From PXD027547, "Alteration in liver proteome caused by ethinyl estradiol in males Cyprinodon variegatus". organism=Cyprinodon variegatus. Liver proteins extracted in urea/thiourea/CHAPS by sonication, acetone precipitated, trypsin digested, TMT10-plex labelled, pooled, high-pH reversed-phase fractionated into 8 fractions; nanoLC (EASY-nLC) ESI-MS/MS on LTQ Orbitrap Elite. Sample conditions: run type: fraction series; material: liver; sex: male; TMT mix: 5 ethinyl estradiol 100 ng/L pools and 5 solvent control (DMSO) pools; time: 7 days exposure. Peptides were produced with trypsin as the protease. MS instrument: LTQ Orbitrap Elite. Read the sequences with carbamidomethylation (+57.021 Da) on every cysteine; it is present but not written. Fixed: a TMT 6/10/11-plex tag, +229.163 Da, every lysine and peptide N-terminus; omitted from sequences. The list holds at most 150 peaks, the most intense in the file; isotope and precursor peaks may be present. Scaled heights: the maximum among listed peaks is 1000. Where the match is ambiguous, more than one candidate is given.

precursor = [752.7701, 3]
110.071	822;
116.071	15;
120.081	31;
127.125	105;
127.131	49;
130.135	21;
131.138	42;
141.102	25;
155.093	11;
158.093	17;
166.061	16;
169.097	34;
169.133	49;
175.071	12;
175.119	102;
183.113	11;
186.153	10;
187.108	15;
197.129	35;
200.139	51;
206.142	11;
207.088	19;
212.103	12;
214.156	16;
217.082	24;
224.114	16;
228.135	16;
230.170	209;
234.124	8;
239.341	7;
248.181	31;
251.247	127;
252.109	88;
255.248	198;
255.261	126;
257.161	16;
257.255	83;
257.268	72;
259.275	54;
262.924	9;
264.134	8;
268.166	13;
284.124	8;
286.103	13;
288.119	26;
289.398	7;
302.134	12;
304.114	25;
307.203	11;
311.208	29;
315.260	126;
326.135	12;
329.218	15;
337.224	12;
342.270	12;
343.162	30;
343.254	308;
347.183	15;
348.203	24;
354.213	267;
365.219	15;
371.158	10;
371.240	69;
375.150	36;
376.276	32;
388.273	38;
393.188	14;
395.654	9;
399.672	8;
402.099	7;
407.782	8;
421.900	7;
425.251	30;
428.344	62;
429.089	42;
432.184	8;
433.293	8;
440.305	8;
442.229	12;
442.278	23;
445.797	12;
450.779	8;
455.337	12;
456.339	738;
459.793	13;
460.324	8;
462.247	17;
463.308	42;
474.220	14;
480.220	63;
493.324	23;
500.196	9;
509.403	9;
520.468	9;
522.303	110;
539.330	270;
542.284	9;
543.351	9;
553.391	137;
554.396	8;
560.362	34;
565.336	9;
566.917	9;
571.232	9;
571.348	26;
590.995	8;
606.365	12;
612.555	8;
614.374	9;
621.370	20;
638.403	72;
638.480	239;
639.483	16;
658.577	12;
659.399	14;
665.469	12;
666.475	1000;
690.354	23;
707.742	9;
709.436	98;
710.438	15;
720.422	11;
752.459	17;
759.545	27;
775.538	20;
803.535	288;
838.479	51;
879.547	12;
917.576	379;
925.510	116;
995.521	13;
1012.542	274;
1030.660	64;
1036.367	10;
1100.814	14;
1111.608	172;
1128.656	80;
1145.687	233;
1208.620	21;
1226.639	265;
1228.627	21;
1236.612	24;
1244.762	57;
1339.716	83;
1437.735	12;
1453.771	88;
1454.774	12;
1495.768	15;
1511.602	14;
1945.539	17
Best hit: LIPLHNIDVSSEAVPAPVR (99%)
Modified residues: only the fixed ones; Share of listed intensity explained: 82%; Bonds covered: 17 of 18; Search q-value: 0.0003; Precursor neutral mass: 2255.288 Da
Labelled peaks:
- 110.071: imm(H)
- 127.125: tag reporter
- 127.131: tag reporter
- 130.135: tag reporter
- 131.138: tag reporter
- 141.102: PA-28 internal
- 158.093: y1-17
- 169.097: PA internal
- 169.133: VP-28 internal
- 175.071: SS internal
- 175.119: y1
- 187.108: VS internal
- 197.129: VP internal
- 200.139: NI-28 internal
- 217.082: SE internal
- 224.114: HN-28 internal
- 228.135: NI internal
- 230.170: intact tag
- 252.109: HN internal
- 257.161: y2-17
- 268.166: AVP internal
- 284.124: DVS-18 internal
- 286.103: SSE-18 internal
- 288.119: SEA internal
- 302.134: DVS internal
- 304.114: SSE internal
- 315.260: a1
- 343.162: NID internal
- 343.254: b1
- 348.203: PLH internal
- 354.213: y3-17
- 365.219: VPAP internal
- 371.240: y3
- 375.150: SSEA internal
- 425.251: y4-17
- 428.344: a2
- 442.229: NIDV internal
- 442.278: y4
- 450.779: b6-17^2
- 456.339: b2
- 462.247: PLHN internal
- 480.220: HNID internal
- 522.303: y5-17
- 539.330: y5
- 553.391: b3
- 554.396: b3+i
- 614.374: b9-17^2
- 621.370: y6-17
- 638.403: y6
- 638.480: a4
- 639.483: a4+i
- 666.475: b4
- 690.354: PLHNID internal
- 709.436: y7
- 710.438: y7+i
- 775.538: a5
- 803.535: b5
- 838.479: y8
- 917.576: b6
- 925.510: y9
- 995.521: y10-17
- 1012.542: y10
- 1030.660: b7
- 1111.608: y11
- 1128.656: b8-17
- 1145.687: b8
- 1208.620: y12-18
- 1226.639: y12
- 1244.762: b9
- 1339.716: y13
- 1453.771: y14
- 1454.774: y14+i